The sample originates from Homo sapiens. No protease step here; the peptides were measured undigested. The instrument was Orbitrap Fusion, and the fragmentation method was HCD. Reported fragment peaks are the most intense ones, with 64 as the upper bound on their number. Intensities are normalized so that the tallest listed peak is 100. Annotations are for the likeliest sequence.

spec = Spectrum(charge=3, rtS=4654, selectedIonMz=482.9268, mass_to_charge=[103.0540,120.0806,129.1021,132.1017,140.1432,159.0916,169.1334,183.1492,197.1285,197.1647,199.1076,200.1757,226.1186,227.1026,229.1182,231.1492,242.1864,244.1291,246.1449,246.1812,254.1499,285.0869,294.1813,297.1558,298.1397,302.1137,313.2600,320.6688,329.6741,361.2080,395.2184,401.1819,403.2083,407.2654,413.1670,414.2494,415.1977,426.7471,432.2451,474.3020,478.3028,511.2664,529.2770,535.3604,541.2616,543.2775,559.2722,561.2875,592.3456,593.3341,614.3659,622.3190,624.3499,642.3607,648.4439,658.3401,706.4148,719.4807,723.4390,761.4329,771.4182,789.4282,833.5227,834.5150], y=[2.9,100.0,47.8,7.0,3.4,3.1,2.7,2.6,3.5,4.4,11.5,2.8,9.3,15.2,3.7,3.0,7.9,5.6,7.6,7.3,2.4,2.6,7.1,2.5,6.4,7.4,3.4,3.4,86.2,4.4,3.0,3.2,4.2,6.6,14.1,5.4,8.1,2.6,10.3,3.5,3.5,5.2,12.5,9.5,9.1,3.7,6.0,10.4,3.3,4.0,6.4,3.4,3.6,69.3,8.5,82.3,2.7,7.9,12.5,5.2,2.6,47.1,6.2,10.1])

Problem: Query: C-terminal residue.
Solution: Valine [V].

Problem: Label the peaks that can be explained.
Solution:
120.08: immonium F
329.67: y6(2+)
658.34: y6
642.36: b5
789.43: b6
227.10: PE internal
413.17: PEAD internal
529.28: b4
199.11: PE-CO internal
561.29: y5
432.25: y4
541.26: PEADK internal
415.20: WDL internal
302.11: WD internal
246.18: y2
614.37: a5
298.14: PEA internal
244.13: DK internal
414.25: b3
511.27: b4-H2O
761.43: a6
361.21: y3
403.21: y7(2+)
229.12: DL internal
543.28: y5-H2O
624.35: b5-H2O
320.67: y6-H2O(2+)
401.18: VWD internal
159.09: immonium W
395.22: b6(2+)
200.18: a2
771.42: b6-H2O

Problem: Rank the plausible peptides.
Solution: KVWDLFPEADKV
Estimated probability: 0.99
Probable co-eluting peptide: KLPPVLANL (2+, m/z 482.81): y1 132.10, b2 242.19, y2 246.14, b5 535.36, b6 648.44, b7 719.48, y7 723.44, b8 833.52